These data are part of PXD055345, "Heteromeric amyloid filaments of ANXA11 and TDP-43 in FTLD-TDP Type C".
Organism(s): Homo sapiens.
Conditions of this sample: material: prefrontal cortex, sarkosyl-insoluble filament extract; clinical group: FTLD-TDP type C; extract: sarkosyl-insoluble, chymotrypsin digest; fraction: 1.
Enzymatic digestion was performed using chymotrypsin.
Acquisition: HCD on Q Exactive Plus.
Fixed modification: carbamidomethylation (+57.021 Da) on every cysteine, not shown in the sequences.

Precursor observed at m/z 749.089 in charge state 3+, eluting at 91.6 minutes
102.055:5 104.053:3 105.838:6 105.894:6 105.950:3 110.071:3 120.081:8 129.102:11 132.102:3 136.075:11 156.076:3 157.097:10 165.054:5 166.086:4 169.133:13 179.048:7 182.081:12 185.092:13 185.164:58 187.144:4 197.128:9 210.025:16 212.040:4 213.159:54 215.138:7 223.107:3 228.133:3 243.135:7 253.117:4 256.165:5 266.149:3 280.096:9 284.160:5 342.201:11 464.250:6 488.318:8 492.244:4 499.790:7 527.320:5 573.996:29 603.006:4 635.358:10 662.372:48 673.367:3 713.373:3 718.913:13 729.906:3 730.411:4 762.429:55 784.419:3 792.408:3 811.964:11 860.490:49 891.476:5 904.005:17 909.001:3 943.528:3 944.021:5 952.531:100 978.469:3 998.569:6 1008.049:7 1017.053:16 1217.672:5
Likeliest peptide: VLEPSPVSLPLDRPQETRVL
Confidence: 99%
Formula: C100H169N27O31 | Monoisotopic mass: 2244.2478 Da | Explained intensity: 72% | Cleavages seen: 12 of 19 | Source protein: RCC1-like G exchanging factor-like protein (RCC1L, Q96I51) | Order taken from the database: V1-L2, P10-D12, R13-E16, T17-R18
Annotation:
102.055 5 immonium E
104.053 3 ?
105.838 6 ?
105.894 6 ?
105.950 3 ?
110.071 3 ?
120.081 8 ?
129.102 11 ?
132.102 3 y1+
136.075 11 ?
156.076 3 ?
157.097 10 internal-PS-CO
165.054 5 ?
166.086 4 ?
169.133 13 internal-PV-CO
179.048 7 ?
182.081 12 ?
185.092 13 internal-PS
185.164 58 a2+
187.144 4 ?
197.128 9 internal-PV
210.025 16 ?
212.040 4 ?
213.159 54 b2+
215.138 7 internal-LE-CO
223.107 3 ?
228.133 3 ?
243.135 7 internal-LE
253.117 4 ?
256.165 5 ?
266.149 3 internal-SPV-H2O
280.096 9 ?
284.160 5 internal-SPV
342.201 11 b3+
464.250 6 ?
488.318 8 y4+
492.244 4 ?
499.790 7 y8++
527.320 5 ?
573.996 29 ?
603.006 4 ?
635.358 10 y17+++
662.372 48 y11++
673.367 3 ?
713.373 3 ?
718.913 13 y12++
729.906 3 ?
730.411 4 ?
762.429 55 y13++
784.419 3 ?
792.408 3 ?
811.964 11 y14++
860.490 49 y15++
891.476 5 ?
904.005 17 y16++
909.001 3 ?
943.528 3 y17-H2O++
944.021 5 y17-NH3++
952.531 100 y17++
978.469 3 ?
998.569 6 y8+
1008.049 7 b18++
1017.053 16 y18++
1217.672 5 ?